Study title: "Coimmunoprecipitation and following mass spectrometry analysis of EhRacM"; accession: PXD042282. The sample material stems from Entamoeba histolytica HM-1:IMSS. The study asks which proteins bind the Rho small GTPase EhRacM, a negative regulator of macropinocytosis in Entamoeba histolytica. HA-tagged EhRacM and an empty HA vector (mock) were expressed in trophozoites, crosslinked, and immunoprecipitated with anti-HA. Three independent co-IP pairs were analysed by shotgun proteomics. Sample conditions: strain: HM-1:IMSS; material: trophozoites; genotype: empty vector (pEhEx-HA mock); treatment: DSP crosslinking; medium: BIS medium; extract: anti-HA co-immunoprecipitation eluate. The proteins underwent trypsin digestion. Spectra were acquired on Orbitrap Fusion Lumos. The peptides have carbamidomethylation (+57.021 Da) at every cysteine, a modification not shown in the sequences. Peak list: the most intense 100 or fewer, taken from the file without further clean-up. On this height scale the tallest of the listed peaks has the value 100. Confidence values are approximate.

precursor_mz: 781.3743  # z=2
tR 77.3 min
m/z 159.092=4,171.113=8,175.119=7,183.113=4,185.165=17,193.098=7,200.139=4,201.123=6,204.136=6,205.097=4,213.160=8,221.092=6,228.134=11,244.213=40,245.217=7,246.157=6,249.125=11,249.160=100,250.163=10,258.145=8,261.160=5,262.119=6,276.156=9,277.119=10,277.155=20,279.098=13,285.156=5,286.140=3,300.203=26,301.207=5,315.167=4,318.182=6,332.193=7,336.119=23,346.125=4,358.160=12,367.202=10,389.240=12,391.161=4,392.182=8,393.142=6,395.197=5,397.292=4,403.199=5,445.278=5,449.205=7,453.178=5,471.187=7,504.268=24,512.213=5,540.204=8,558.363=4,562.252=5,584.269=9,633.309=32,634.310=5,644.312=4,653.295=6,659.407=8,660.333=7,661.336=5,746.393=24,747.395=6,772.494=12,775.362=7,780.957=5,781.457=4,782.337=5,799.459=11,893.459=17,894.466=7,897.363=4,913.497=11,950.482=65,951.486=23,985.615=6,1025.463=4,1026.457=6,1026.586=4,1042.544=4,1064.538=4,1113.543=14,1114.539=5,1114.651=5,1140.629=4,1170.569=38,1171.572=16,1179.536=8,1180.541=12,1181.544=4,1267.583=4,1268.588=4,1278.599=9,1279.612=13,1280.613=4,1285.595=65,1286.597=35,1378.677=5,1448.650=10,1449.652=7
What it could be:
1) LYDGYGFIEDLEK, 99%
Elemental formula: C73H104N14O24; Error: -0.5 ppm; Explained intensity: 59%; Bonds covered: 11 of 12; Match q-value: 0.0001; From protein: Transmembrane protein (EHI_153160, C4LSA8); Measured neutral mass: 1560.734 Da
Fragment ions: 276.156 is y2, 389.240 is y3, 504.268 is y4, 633.309 is y5, 746.393 is y6, 893.459 is y7, 950.482 is y8, 1113.543 is y9, 1170.569 is y10, 1285.595 is y11, 1448.650 is y12, 277.155 is b2, 392.182 is b3, 449.205 is b4, 258.145 is y2-H2O, 1267.583 is y11-H2O, 1268.588 is b11-H2O, 249.160 is a2, 193.098 is internal-GY-CO, 205.097 is internal-GF, 221.092 is internal-GY, 261.160 is internal-FI, 279.098 is internal-YD, 318.182 is internal-GFI, 336.119 is internal-YDG, 358.160 is internal-IED, 393.142 is internal-DGYG, 250.163 is a2 isotope, 634.310 is y5 isotope, 747.395 is y6 isotope, 894.466 is y7 isotope, 951.486 is y8 isotope, 1114.539 is y9 isotope, 1171.572 is y10 isotope, 1286.597 is y11 isotope, 1449.652 is y12 isotope